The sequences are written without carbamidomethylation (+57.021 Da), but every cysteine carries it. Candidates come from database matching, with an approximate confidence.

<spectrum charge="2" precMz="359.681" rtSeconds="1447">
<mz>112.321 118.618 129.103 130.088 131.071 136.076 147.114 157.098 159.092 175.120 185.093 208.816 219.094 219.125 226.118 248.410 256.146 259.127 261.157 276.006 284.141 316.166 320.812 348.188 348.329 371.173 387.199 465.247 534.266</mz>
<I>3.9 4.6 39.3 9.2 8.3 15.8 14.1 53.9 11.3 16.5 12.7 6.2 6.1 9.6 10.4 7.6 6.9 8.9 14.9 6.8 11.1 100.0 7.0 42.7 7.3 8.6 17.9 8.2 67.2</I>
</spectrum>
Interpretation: SPWSNK (confident)
PTMs: none
Elemental formula: C32H47N9O10
Calculated monoisotopic mass: 717.3446 Da
Explained intensity: 75%
Bonds covered: 5 of 5
Source protein: F-actin-capping protein subunit beta (CAPZB, P47756)
Residues: 73-78
Neutral mass: 717.347 Da
Assigned peaks: 129.103: y1-H2O | 130.088: y1-NH3 | 147.114: y1 | 157.098: a2 | 159.092: immonium W | 185.093: b2 | 256.146: int(PW-CO) | 259.127: y4-NH3 2+ | 261.157: y2 | 284.141: int(PW) | 316.166: y5 2+ | 348.188: y3 | 371.173: b3 | 534.266: y4

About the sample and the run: Sampled organism(s): Homo sapiens. The protein sample was treated with trypsin for digestion. Dissociation method: HCD.